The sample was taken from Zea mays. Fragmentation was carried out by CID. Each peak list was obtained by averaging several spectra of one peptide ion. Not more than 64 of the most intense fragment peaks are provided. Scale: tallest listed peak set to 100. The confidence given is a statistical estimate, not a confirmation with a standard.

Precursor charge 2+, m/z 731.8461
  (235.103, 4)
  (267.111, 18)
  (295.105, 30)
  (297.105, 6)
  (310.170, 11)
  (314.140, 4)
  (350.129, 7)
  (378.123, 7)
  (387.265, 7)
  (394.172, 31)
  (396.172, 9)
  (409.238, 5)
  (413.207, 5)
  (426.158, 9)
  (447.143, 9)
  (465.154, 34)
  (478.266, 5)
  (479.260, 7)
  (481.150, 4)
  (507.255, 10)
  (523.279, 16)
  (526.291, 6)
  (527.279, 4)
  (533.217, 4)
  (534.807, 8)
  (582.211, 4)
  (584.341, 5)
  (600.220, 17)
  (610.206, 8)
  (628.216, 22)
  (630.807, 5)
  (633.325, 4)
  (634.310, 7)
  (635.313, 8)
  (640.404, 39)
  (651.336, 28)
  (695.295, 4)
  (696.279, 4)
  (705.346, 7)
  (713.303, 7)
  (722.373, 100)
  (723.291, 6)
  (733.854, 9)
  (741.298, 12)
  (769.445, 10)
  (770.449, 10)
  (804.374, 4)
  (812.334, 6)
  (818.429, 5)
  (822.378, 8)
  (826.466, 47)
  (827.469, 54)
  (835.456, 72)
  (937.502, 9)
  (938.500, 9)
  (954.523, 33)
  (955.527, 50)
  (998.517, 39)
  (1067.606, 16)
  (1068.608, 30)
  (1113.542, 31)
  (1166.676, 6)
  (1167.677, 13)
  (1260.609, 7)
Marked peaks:
| m/z | ion |
|---|---|
| 310.170 | y(2) |
| 314.140 | int. AQN |
| 350.129 | b(3) |
| 378.123 | int. DFD |
| 409.238 | y(3) |
| 413.207 | int. AQNV |
| 426.158 | int. FDY |
| 447.143 | b(4)-H2O |
| 465.154 | b(4) |
| 523.279 | y(4) |
| 600.220 | a(5) |
| 610.206 | b(5)-H2O |
| 628.216 | b(5) |
| 630.807 | y(10)²⁺ |
| 634.310 | y(5)-NH3 |
| 651.336 | y(5) |
| 705.346 | y(6)-NH3 |
| 713.303 | a(6) |
| 722.373 | y(6) |
| 723.291 | b(6)-H2O |
| 741.298 | b(6) |
| 812.334 | b(7) |
| 818.429 | y(7)-NH3 |
| 835.456 | y(7) |
| 998.517 | y(8) |
| 1113.542 | y(9) |
| 1260.609 | y(10) |
Candidate: SDFDYLAQNVYK
Probability: 0.99
Lower-ranked matches: none close
Mods: none
Chemical formula: C67H95N15O22
Theoretical neutral mass: 1461.6776 Da
Bond coverage: 9 of 11
Source protein: Polyamine oxidase 1 (MPAO1, O64411)
Order taken from the database: S1-D2, Y11-K12